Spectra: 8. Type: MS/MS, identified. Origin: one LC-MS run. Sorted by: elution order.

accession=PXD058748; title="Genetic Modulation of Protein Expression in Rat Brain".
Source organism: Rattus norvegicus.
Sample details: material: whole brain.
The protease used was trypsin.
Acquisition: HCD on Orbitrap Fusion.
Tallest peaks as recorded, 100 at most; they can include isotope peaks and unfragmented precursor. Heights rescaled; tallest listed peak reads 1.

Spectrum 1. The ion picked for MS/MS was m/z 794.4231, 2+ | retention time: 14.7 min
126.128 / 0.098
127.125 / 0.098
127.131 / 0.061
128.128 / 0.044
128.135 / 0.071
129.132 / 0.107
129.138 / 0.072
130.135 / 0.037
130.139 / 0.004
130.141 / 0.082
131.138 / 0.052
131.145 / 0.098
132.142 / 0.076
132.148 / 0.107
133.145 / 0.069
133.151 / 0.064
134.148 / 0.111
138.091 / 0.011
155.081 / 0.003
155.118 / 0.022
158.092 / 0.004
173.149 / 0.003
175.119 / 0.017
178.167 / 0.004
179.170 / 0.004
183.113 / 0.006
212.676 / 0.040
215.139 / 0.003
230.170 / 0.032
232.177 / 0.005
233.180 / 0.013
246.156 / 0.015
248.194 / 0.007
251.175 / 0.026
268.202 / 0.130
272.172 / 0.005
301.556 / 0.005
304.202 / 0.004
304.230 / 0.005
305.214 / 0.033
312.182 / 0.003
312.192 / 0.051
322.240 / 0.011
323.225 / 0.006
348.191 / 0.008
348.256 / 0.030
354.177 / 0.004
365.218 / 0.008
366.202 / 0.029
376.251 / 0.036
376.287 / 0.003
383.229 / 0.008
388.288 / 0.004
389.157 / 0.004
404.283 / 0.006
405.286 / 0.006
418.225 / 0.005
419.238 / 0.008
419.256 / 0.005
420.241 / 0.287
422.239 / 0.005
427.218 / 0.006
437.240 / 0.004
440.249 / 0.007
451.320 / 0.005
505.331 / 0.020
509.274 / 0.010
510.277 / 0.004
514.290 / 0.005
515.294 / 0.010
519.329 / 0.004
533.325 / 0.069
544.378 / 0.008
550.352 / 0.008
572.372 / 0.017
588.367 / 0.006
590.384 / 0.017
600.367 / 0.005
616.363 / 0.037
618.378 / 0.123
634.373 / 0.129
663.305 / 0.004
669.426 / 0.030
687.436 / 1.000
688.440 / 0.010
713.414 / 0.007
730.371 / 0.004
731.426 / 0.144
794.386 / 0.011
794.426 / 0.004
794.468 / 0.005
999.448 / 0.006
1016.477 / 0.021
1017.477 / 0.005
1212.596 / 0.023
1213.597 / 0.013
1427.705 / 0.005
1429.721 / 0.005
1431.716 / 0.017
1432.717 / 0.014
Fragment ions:
mz,ion
175.119,y(1) +R
246.156,y(2) +A
663.305,y(6)
1016.477,y(10)
1212.596,y(12) +PV
376.251,b(1) +(tmtpro)-A
572.372,b(3) +PV
669.426,b(4) +P
158.092,y(1)-NH3
999.448,y(10)-NH3
348.256,a(1)
544.378,a(3)
794.426,precursor 2+
305.214,tag ion
126.128,reporter
127.125,reporter
127.131,reporter
128.128,reporter
128.135,reporter
129.132,reporter
129.138,reporter
130.135,reporter
130.139,reporter
130.141,reporter
131.138,reporter
131.145,reporter
132.142,reporter
132.148,reporter
133.145,reporter
133.151,reporter
134.148,reporter
1017.477,y(10) 13C
1213.597,y(12) 13C
Interpretation: (tmtpro)-APVPGAQNSSEAR, very likely
Chemical formula: C60[13C]7H111N19[15N]2O23
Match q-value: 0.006
Taxon: Rattus norvegicus
Measured neutral mass: 1586.832 Da

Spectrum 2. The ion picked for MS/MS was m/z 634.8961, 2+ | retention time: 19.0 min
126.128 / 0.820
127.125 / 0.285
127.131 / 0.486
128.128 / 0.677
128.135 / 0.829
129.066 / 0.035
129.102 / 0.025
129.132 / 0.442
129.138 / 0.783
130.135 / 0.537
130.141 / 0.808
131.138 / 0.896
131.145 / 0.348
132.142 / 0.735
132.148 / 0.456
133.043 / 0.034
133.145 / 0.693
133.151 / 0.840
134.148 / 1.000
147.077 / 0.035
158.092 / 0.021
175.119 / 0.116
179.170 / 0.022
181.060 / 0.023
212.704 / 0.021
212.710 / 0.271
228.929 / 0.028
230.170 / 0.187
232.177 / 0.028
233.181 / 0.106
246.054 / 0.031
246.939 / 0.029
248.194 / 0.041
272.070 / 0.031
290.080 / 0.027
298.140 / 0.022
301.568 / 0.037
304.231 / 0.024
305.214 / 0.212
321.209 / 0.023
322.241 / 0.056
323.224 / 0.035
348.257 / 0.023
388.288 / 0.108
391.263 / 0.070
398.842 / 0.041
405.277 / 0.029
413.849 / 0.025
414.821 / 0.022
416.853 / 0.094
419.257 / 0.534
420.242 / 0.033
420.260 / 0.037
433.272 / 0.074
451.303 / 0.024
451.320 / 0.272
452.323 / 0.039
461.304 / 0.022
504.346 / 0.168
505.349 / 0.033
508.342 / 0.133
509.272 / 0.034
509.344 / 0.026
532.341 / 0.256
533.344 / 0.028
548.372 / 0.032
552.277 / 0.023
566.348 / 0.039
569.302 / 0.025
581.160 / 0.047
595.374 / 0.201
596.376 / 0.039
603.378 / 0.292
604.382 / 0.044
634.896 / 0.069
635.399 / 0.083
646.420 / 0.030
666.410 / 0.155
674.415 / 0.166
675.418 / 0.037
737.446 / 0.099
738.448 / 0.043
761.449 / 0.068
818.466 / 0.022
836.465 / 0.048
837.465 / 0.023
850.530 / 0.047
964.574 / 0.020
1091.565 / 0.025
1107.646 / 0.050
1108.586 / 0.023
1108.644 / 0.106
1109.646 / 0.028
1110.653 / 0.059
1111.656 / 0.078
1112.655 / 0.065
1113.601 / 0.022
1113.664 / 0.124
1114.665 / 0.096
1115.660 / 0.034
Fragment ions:
mz,ion
451.320,y(1) +K(tmtpro)
508.342,y(2) +G
595.374,y(3) +S
666.410,y(4) +A
737.446,y(5) +A
850.530,y(6) +I
419.257,b(1) +(tmtpro)-N
532.341,b(2) +I
603.378,b(3) +A
674.415,b(4) +A
761.449,b(5) +S
818.466,b(6) +G
391.263,a(1)
504.346,a(2)
646.420,a(4)
634.896,precursor 2+
305.214,tag ion
126.128,reporter
127.125,reporter
127.131,reporter
128.128,reporter
128.135,reporter
129.132,reporter
129.138,reporter
130.135,reporter
130.141,reporter
131.138,reporter
131.145,reporter
132.142,reporter
132.148,reporter
133.145,reporter
133.151,reporter
134.148,reporter
420.260,b(1) 13C
452.323,y(1) 13C
505.349,a(2) 13C
509.344,y(2) 13C
533.344,b(2) 13C
596.376,y(3) 13C
604.382,b(3) 13C
635.399,precursor 2+ 13C
675.418,b(4) 13C
738.448,y(5) 13C
Interpretation: (tmtpro)-NIAASGK(tmtpro), near certain
Chemical formula: C43[13C]14H99N11[15N]4O16
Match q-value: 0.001
Taxon: Rattus norvegicus
Measured neutral mass: 1267.778 Da

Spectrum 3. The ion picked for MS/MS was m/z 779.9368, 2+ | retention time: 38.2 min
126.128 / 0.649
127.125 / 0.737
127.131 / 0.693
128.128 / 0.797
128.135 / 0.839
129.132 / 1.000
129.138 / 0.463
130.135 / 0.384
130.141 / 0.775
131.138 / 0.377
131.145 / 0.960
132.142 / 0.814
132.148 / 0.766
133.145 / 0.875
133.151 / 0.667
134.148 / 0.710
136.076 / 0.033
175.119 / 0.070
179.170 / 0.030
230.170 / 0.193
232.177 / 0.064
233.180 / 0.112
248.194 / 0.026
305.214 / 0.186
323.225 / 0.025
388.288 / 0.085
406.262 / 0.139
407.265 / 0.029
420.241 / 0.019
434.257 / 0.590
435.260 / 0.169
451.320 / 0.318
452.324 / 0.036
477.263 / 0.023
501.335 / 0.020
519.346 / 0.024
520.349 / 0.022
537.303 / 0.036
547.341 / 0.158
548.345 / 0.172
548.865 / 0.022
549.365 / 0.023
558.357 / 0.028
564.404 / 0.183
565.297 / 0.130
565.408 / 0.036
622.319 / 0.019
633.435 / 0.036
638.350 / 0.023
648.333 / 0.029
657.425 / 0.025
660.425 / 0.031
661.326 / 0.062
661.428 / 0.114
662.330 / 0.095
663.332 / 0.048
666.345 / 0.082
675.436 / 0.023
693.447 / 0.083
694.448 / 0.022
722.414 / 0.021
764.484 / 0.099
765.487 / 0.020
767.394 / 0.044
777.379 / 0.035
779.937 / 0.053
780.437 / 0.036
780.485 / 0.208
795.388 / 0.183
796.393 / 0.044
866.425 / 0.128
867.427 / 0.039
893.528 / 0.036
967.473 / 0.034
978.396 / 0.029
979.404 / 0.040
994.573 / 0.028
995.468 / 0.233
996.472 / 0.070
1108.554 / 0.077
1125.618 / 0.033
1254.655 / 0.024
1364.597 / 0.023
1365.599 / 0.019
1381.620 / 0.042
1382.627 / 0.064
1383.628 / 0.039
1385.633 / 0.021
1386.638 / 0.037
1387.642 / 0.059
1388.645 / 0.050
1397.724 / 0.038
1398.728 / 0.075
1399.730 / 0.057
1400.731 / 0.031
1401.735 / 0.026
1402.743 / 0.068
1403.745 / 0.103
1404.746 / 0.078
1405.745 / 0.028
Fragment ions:
mz,ion
451.320,y(1) +K(tmtpro)
564.404,y(2) +L
693.447,y(3) +E
764.484,y(4) +A
893.528,y(5) +E
994.573,y(6) +T
1125.618,y(7) +M
434.257,b(1) +(tmtpro)-E
565.297,b(2) +M
666.345,b(3) +T
795.388,b(4) +E
866.425,b(5) +A
995.468,b(6) +E
1108.554,b(7) +L
675.436,y(3)-H2O
648.333,b(3)-H2O
777.379,b(4)-H2O
406.262,a(1)
537.303,a(2)
638.350,a(3)
767.394,a(4)
967.473,a(6)
779.937,precursor 2+
305.214,tag ion
126.128,reporter
127.125,reporter
127.131,reporter
128.128,reporter
128.135,reporter
129.132,reporter
129.138,reporter
130.135,reporter
130.141,reporter
131.138,reporter
131.145,reporter
132.142,reporter
132.148,reporter
133.145,reporter
133.151,reporter
134.148,reporter
407.265,a(1) 13C
435.260,b(1) 13C
452.324,y(1) 13C
565.408,y(2) 13C
694.448,y(3) 13C
765.487,y(4) 13C
780.437,precursor 2+ 13C
796.393,b(4) 13C
867.427,b(5) 13C
996.472,b(6) 13C
Interpretation: (tmtpro)-EMTEAELK(tmtpro), near certain
Chemical formula: C55[13C]14H117N11[15N]4O22S
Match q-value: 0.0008
Measured neutral mass: 1557.859 Da

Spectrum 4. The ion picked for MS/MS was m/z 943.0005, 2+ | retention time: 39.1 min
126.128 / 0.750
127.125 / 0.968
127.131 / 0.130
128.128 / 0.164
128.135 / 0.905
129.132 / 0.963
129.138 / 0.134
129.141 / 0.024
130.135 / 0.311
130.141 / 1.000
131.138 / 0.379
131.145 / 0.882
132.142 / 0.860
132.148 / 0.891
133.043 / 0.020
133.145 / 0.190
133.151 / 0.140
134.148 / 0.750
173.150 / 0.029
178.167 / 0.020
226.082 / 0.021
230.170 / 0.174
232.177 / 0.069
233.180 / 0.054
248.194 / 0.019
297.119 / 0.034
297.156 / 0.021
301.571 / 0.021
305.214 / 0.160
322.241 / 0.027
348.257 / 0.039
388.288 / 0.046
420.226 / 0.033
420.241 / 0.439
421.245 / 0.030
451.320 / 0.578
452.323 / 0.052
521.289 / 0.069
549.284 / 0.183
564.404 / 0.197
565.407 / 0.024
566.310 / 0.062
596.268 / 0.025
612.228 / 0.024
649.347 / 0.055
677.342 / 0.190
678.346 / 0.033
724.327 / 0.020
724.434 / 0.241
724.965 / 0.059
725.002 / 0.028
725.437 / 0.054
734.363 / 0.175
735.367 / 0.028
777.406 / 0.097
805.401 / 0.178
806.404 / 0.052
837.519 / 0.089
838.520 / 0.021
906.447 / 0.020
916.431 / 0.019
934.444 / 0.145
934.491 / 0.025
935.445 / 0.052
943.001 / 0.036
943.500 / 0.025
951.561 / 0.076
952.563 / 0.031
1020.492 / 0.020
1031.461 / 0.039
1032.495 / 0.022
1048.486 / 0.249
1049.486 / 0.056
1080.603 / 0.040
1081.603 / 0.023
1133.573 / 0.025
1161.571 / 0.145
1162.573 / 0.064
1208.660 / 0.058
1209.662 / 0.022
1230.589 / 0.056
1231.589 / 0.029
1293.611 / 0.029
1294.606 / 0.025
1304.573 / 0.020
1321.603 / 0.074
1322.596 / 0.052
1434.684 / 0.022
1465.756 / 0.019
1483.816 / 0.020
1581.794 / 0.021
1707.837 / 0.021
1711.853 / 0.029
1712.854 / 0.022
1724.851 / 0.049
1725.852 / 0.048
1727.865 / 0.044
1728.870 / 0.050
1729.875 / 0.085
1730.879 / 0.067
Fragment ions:
mz,ion
451.320,y(1) +K(tmtpro)
564.404,y(2) +I
724.434,y(3) +C(cam)
837.519,y(4) +L
951.561,y(5) +N
1080.603,y(6) +E
1208.660,y(8) +GA
1465.756,y(10) +EQ
420.241,b(1) +(tmtpro)-D
549.284,b(2) +E
677.342,b(3) +Q
734.363,b(4) +G
805.401,b(5) +A
934.444,b(6) +E
1048.486,b(7) +N
1161.571,b(8) +L
1321.603,b(9) +C(cam)
1434.684,b(10) +I
916.431,b(6)-H2O
1031.461,b(7)-NH3
1304.573,b(9)-NH3
521.289,a(2)
649.347,a(3)
777.406,a(5)
906.447,a(6)
1020.492,a(7)
1133.573,a(8)
1293.611,a(9)
934.491,precursor-NH3 2+
943.001,precursor 2+
133.043,imm. C(cam)
305.214,tag ion
126.128,reporter
127.125,reporter
127.131,reporter
128.128,reporter
128.135,reporter
129.132,reporter
129.138,reporter
129.141,reporter
130.135,reporter
130.141,reporter
131.138,reporter
131.145,reporter
132.142,reporter
132.148,reporter
133.145,reporter
133.151,reporter
134.148,reporter
421.245,b(1) 13C
452.323,y(1) 13C
565.407,y(2) 13C
678.346,b(3) 13C
725.437,y(3) 13C
735.367,b(4) 13C
806.404,b(5) 13C
838.520,y(4) 13C
935.445,b(6) 13C
943.500,precursor 2+ 13C
952.563,y(5) 13C
1049.486,b(7) 13C
1081.603,y(6) 13C
1162.573,b(8) 13C
1209.662,y(8) 13C
1294.606,a(9) 13C
1322.596,b(9) 13C
Interpretation: (tmtpro)-DEQGAENLC(cam)IK(tmtpro), near certain
Chemical formula: C67[13C]14H135N17[15N]4O27S
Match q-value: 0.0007
Taxon: Rattus norvegicus
Measured neutral mass: 1883.986 Da

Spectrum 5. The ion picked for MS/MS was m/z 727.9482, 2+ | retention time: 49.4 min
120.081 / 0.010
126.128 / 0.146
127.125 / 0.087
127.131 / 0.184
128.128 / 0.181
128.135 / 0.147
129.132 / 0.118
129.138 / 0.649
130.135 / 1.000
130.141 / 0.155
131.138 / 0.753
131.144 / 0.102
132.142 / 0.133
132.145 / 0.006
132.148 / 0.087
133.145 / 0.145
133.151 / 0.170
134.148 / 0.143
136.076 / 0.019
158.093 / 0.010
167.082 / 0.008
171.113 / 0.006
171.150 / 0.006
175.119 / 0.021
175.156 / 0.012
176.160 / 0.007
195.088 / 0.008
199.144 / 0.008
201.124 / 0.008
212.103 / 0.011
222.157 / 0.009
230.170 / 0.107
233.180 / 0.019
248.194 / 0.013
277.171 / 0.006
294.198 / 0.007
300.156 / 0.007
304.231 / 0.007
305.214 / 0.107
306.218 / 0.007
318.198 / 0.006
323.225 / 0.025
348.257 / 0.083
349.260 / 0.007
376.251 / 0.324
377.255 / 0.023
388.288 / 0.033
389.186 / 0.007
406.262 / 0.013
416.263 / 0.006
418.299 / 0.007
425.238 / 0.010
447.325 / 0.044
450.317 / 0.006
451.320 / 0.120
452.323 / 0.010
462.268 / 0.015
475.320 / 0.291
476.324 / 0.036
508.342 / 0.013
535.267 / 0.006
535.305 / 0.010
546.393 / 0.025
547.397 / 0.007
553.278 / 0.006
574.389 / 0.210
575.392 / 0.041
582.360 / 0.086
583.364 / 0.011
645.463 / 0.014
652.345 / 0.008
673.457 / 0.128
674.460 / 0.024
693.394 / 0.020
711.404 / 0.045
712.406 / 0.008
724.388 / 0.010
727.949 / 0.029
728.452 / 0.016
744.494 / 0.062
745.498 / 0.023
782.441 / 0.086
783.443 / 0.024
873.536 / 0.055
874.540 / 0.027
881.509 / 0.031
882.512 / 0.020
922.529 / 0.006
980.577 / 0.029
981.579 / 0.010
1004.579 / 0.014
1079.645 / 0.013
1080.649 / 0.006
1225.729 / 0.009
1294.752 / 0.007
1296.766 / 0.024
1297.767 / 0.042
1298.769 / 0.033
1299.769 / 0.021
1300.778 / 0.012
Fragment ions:
mz,ion
451.320,y(1) +K(tmtpro)
582.360,y(2) +M
711.404,y(3) +E
782.441,y(4) +A
881.509,y(5) +V
980.577,y(6) +V
1079.645,y(7) +V
376.251,b(1) +(tmtpro)-A
475.320,b(2) +V
574.389,b(3) +V
673.457,b(4) +V
744.494,b(5) +A
873.536,b(6) +E
1004.579,b(7) +M
693.394,y(3)-H2O
348.257,a(1)
447.325,a(2)
546.393,a(3)
645.463,a(4)
727.949,precursor 2+
171.113,internal VA
171.150,internal VV-CO
199.144,internal VV
300.156,internal VAE
305.214,tag ion
126.128,reporter
127.125,reporter
127.131,reporter
128.128,reporter
128.135,reporter
129.132,reporter
129.138,reporter
130.135,reporter
130.141,reporter
131.138,reporter
131.144,reporter
132.142,reporter
132.145,reporter
132.148,reporter
133.145,reporter
133.151,reporter
134.148,reporter
306.218,tag ion 13C
349.260,a(1) 13C
377.255,b(1) 13C
452.323,y(1) 13C
476.324,b(2) 13C
547.397,a(3) 13C
575.392,b(3) 13C
583.364,y(2) 13C
674.460,b(4) 13C
712.406,y(3) 13C
728.452,precursor 2+ 13C
745.498,b(5) 13C
783.443,y(4) 13C
874.540,b(6) 13C
882.512,y(5) 13C
981.579,y(6) 13C
1080.649,y(7) 13C
Interpretation: (tmtpro)-AVVVAEMK(tmtpro), near certain
Chemical formula: C53[13C]14H117N11[15N]4O17S
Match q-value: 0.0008
Taxon: Rattus norvegicus
Measured neutral mass: 1453.882 Da

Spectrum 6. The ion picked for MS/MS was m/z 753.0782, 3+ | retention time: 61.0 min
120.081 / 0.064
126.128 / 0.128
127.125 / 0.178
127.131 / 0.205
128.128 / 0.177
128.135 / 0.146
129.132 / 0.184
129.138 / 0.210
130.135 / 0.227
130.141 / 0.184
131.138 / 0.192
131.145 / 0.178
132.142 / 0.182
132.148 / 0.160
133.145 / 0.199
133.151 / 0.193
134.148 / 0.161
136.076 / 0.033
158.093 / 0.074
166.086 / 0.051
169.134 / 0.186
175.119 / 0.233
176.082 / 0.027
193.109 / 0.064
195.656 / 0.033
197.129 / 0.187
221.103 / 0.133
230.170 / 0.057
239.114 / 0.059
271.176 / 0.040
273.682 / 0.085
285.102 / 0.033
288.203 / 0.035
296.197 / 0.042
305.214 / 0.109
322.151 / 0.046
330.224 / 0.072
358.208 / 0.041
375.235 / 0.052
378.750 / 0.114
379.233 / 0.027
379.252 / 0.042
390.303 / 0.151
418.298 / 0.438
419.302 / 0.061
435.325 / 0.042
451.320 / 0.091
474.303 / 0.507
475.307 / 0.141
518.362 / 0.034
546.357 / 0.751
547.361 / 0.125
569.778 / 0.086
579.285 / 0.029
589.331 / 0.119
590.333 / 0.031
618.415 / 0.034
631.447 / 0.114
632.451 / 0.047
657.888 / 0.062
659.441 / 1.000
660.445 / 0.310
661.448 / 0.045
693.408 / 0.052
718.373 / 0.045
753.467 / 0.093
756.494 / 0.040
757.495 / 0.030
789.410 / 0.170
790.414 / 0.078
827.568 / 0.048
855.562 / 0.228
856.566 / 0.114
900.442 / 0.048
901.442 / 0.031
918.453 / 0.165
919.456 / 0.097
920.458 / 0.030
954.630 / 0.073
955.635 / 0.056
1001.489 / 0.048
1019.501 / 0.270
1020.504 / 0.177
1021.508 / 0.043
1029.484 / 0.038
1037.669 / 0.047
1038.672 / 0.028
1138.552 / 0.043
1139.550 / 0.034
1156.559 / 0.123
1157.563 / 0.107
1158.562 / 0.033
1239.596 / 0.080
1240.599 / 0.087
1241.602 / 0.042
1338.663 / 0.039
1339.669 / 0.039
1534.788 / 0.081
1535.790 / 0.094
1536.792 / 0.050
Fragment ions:
mz,ion
175.119,y(1) +R
288.203,y(2) +L
375.235,y(3) +S
474.303,y(4) +V
589.331,y(5) +D
718.373,y(6) +E
789.410,y(7) +A
918.453,y(8) +E
1019.501,y(9) +T
1156.559,y(10) +H
418.298,b(1) +(tmtpro)-I
546.357,b(2) +Q
659.441,b(3) +L
756.494,b(4) +P
855.562,b(5) +V
954.630,b(6) +V
158.093,y(1)-NH3
271.176,y(2)-NH3
358.208,y(3)-NH3
900.442,y(8)-H2O
1001.489,y(9)-H2O
1138.552,y(10)-H2O
569.778,y(10)-H2O 2+
1239.596,y(11)-CH4SO
1338.663,y(12)-CH4SO
1534.788,y(14)-CH4SO
1037.669,b(7)-CH4SO
390.303,a(1)
518.362,a(2)
631.447,a(3)
827.568,a(5)
169.134,internal PV-CO
197.129,internal PV
221.103,internal HT-H2O
239.114,internal HT
285.102,internal M(ox)H
296.197,internal PVV
305.214,tag ion
126.128,reporter
127.125,reporter
127.131,reporter
128.128,reporter
128.135,reporter
129.132,reporter
129.138,reporter
130.135,reporter
130.141,reporter
131.138,reporter
131.145,reporter
132.142,reporter
132.148,reporter
133.145,reporter
133.151,reporter
134.148,reporter
419.302,b(1) 13C
475.307,y(4) 13C
547.361,b(2) 13C
590.333,y(5) 13C
632.451,a(3) 13C
660.445,b(3) 13C
661.448,b(3) 13C2
757.495,b(4) 13C
790.414,y(7) 13C
856.566,b(5) 13C
901.442,y(8)-H2O 13C
919.456,y(8) 13C
920.458,y(8) 13C2
955.635,b(6) 13C
1020.504,y(9) 13C
1021.508,y(9) 13C2
1038.672,b(7)-CH4SO 13C
1139.550,y(10)-H2O 13C
1157.563,y(10) 13C
1158.562,y(10) 13C2
1240.599,y(11)-CH4SO 13C
1241.602,y(11)-CH4SO 13C2
1339.669,y(12)-CH4SO 13C
1535.790,y(14)-CH4SO 13C
1536.792,y(14)-CH4SO 13C2
Interpretation: (tmtpro)-IQLPVVM(ox)HTEAEDVSLR, near certain
Chemical formula: C92[13C]7H166N24[15N]2O31S
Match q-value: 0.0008
Measured neutral mass: 2256.213 Da

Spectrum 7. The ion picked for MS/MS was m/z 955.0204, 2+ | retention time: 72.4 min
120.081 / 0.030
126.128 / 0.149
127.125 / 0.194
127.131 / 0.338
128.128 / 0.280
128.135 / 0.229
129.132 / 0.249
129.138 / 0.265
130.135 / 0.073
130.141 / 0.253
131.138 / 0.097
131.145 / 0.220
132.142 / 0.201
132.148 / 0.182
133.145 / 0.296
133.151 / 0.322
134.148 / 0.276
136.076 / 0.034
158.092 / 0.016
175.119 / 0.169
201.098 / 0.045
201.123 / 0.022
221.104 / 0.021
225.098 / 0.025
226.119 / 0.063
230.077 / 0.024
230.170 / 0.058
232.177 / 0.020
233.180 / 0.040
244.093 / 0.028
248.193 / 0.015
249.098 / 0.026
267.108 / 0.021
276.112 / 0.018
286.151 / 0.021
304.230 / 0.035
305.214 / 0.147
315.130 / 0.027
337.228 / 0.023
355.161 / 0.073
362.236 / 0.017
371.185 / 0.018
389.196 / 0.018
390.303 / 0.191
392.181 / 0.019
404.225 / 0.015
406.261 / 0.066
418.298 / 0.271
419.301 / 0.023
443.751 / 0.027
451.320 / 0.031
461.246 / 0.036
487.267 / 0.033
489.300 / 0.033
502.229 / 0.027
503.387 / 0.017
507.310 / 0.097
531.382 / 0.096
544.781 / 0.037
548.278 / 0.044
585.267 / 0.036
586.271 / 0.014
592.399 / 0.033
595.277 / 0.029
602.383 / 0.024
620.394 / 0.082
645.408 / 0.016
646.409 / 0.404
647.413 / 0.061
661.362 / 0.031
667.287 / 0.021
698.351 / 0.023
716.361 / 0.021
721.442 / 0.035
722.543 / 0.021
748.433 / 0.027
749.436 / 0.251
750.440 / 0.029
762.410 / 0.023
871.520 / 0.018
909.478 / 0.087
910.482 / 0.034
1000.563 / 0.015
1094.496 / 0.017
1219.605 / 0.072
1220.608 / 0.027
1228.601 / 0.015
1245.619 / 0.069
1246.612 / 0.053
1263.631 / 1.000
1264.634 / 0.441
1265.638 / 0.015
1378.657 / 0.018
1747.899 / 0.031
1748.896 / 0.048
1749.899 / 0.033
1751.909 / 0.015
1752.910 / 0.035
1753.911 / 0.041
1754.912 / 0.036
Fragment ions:
mz,ion
175.119,y(1) +R
404.225,y(3) +TQ
461.246,y(4) +G
548.278,y(5) +S
661.362,y(6) +L
762.410,y(7) +T
909.478,y(8) +F
1263.631,y(11) +PQE
1378.657,y(12) +D
418.298,b(1) +(tmtpro)-L
531.382,b(2) +L
646.409,b(3) +D
871.520,b(5) +PQ
1000.563,b(6) +E
158.092,y(1)-NH3
286.151,y(2)-NH3
1245.619,y(11)-H2O
390.303,a(1)
503.387,a(2)
201.123,internal LS
226.119,internal PQ
355.161,internal PQE
502.229,internal PQEF
716.361,internal PQEFTL
120.081,imm. F
305.214,tag ion
126.128,reporter
127.125,reporter
127.131,reporter
128.128,reporter
128.135,reporter
129.132,reporter
129.138,reporter
130.135,reporter
130.141,reporter
131.138,reporter
131.145,reporter
132.142,reporter
132.148,reporter
133.145,reporter
133.151,reporter
134.148,reporter
419.301,b(1) 13C
647.413,b(3) 13C
910.482,y(8) 13C
1264.634,y(11) 13C
1265.638,y(11) 13C2
Interpretation: (tmtpro)-LLDPQEFTLSGTQR, near certain
Chemical formula: C78[13C]7H138N20[15N]2O27
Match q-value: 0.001
Taxon: Rattus norvegicus
Measured neutral mass: 1908.026 Da

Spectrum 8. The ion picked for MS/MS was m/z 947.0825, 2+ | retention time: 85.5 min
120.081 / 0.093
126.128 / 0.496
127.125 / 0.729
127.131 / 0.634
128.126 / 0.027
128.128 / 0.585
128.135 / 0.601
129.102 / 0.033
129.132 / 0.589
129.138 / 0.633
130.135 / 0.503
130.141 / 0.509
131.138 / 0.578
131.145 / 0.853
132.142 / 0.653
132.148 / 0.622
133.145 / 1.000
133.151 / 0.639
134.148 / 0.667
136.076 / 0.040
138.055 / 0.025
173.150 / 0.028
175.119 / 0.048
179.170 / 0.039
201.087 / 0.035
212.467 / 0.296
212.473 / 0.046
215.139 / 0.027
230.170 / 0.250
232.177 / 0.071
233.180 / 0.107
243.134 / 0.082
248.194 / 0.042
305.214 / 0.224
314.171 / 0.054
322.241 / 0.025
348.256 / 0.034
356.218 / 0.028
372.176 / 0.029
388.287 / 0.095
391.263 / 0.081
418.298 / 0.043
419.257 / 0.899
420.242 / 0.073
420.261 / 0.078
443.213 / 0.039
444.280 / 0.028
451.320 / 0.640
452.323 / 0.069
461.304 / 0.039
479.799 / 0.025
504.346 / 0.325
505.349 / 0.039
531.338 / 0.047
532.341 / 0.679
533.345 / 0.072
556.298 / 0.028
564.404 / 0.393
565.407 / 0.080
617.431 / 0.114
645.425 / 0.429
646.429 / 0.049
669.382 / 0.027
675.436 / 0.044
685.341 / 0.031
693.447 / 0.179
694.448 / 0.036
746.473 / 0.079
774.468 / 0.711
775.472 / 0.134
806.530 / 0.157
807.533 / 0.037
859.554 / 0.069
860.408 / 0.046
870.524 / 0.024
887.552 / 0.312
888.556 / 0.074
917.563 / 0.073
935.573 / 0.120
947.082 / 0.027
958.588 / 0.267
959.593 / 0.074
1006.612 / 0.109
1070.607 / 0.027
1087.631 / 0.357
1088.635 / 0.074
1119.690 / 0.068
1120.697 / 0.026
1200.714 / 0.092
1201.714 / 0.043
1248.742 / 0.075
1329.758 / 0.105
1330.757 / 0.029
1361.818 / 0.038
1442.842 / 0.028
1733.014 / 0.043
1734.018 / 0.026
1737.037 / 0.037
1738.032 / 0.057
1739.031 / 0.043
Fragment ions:
mz,ion
451.320,y(1) +K(tmtpro)
564.404,y(2) +L
693.447,y(3) +E
806.530,y(4) +L
935.573,y(5) +E
1006.612,y(6) +A
1119.690,y(7) +L
1248.742,y(8) +E
1361.818,y(9) +I
419.257,b(1) +(tmtpro)-N
532.341,b(2) +L
645.425,b(3) +I
774.468,b(4) +E
887.552,b(5) +L
958.588,b(6) +A
1087.631,b(7) +E
1200.714,b(8) +L
1329.758,b(9) +E
1442.842,b(10) +L
675.436,y(3)-H2O
917.563,y(5)-H2O
870.524,b(5)-NH3
1070.607,b(7)-NH3
391.263,a(1)
504.346,a(2)
617.431,a(3)
746.473,a(4)
859.554,a(5)
947.082,precursor 2+
201.087,internal AE
215.139,internal IE-CO
243.134,internal IE
314.171,internal ELA
356.218,internal LIE
372.176,internal ELE
443.213,internal ELAE
305.214,tag ion
126.128,reporter
127.125,reporter
127.131,reporter
128.126,reporter
128.128,reporter
128.135,reporter
129.132,reporter
129.138,reporter
130.135,reporter
130.141,reporter
131.138,reporter
131.145,reporter
132.142,reporter
132.148,reporter
133.145,reporter
133.151,reporter
134.148,reporter
420.261,b(1) 13C
452.323,y(1) 13C
505.349,a(2) 13C
533.345,b(2) 13C
565.407,y(2) 13C
646.429,b(3) 13C
694.448,y(3) 13C
775.472,b(4) 13C
807.533,y(4) 13C
888.556,b(5) 13C
959.593,b(6) 13C
1088.635,b(7) 13C
1120.697,y(7) 13C
1201.714,b(8) 13C
1330.757,b(9) 13C
Interpretation: (tmtpro)-NLIELAELELK(tmtpro), near certain
Chemical formula: C74[13C]14H151N15[15N]4O25
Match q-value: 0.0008
Measured neutral mass: 1892.150 Da